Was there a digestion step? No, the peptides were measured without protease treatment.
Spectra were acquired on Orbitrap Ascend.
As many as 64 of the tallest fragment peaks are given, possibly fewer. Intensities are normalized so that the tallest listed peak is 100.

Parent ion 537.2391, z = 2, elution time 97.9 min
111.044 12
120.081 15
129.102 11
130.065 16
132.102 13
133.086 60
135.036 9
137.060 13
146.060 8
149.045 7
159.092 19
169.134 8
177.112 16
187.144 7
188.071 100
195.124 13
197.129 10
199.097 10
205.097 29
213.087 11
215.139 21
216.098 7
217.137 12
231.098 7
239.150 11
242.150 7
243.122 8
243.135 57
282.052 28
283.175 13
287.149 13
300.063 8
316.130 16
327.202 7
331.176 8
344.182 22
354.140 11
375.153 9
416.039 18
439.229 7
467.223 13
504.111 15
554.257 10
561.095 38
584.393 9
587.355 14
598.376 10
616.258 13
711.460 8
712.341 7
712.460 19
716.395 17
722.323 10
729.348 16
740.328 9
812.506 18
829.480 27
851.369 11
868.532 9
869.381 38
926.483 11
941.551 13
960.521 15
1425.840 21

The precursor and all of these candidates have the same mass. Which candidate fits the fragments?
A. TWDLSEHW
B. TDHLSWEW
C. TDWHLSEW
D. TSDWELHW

(B)
The b and y ion matches total 2 for A, 6 for B, 3 for C and 2 for D.

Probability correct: 98%
Labelled peaks: y1 (205.097), b3 (354.140), b4 (467.223), b5 (554.257), b6 (740.328), b7 (869.381), y2-H2O (316.130), b6-H2O (722.323), b7-H2O (851.369), a4 (439.229), a6 (712.341), immonium W (159.092)